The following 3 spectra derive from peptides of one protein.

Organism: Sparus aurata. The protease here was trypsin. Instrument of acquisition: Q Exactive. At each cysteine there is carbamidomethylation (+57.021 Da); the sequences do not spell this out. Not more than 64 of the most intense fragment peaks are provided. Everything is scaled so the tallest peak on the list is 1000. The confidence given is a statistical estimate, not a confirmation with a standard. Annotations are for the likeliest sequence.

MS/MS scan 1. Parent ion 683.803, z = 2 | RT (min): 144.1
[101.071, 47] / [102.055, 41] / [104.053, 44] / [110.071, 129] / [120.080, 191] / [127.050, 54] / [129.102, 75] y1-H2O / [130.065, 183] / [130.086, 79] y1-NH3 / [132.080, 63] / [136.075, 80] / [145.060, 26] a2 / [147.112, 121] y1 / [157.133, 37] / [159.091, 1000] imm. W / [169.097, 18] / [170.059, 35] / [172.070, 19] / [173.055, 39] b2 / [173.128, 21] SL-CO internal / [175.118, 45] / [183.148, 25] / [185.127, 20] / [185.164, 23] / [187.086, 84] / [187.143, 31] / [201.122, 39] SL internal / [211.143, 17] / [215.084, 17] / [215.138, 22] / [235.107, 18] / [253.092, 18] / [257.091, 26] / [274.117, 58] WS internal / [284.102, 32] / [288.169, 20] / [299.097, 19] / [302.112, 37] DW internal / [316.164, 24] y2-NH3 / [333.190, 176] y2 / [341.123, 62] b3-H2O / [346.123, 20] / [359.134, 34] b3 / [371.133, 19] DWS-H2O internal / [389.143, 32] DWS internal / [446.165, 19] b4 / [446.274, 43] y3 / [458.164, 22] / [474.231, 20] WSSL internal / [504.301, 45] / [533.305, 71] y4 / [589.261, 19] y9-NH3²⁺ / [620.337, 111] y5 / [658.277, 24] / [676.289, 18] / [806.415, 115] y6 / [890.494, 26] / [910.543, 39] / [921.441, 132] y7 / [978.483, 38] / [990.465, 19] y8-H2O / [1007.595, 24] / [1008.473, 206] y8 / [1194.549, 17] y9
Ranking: {"GDWSDWSSLWK": 0.90}

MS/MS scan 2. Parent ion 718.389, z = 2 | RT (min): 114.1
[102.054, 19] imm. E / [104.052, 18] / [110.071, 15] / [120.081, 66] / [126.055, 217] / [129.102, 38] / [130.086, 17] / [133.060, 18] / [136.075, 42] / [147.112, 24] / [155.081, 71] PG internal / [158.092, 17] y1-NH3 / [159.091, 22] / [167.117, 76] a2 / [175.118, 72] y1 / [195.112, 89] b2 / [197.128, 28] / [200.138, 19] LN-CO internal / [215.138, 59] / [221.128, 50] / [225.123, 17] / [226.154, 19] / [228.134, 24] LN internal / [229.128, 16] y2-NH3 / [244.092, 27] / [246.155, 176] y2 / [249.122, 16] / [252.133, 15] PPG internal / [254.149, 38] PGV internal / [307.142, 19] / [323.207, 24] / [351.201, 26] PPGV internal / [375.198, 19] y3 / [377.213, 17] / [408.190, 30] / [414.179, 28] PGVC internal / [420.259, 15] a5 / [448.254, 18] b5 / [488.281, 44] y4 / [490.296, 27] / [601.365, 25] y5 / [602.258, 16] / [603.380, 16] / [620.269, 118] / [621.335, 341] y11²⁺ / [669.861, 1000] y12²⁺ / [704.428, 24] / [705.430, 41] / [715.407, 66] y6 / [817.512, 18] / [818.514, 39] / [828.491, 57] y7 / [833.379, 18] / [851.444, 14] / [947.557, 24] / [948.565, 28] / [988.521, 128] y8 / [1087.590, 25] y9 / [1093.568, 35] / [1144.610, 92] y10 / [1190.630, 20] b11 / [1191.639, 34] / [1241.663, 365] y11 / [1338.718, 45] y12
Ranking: {"PPPGVCLNILEAR": 0.99}

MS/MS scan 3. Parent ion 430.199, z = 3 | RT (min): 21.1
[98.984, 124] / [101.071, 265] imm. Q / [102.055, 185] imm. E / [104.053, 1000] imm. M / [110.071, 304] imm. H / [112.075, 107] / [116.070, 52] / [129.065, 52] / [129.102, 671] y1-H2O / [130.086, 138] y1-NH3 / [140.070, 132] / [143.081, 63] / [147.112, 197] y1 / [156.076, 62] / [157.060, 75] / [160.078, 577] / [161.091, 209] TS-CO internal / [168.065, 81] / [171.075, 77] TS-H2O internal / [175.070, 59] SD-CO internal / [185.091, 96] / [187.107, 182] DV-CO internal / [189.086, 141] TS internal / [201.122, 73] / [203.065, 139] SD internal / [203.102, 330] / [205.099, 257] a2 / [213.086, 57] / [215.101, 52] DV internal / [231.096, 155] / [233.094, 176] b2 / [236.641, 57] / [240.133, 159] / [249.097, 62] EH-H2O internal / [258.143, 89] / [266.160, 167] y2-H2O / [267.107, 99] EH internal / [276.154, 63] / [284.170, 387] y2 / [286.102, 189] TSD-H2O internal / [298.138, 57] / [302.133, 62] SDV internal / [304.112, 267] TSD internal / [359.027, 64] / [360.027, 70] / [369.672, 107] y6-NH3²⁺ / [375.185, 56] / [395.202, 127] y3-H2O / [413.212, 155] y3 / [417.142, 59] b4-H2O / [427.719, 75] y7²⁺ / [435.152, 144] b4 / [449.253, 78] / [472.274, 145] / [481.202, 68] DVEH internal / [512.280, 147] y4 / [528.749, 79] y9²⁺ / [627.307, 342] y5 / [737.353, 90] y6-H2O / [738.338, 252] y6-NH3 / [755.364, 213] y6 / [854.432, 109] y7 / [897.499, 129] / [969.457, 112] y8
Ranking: {"MTSDVQDVEHK": 0.99}

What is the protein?
Calpain-1 catalytic subunit-like (LOC115565931, A0A671WT99).

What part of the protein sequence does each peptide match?
PPPGVCLNILEAR (2-14), GDWSDWSSLWK (294-304), MTSDVQDVEHK (520-530).

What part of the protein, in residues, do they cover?
That is 35 of 694 residues, so 5%.